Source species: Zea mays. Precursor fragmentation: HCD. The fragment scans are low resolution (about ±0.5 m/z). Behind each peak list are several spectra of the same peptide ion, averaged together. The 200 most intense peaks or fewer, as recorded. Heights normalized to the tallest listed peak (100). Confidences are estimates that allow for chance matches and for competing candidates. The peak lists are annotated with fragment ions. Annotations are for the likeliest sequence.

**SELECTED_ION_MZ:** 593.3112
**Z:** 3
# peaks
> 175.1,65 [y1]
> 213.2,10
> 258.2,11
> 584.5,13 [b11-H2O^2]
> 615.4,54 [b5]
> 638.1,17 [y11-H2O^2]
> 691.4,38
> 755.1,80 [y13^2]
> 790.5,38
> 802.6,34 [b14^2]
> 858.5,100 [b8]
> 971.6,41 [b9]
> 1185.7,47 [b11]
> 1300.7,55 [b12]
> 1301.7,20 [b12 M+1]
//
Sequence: LRTDEVSGIVDDFRR
Estimated probability: 99%
Elemental formula: C75H124N24O26
Bond coverage: 7 of 14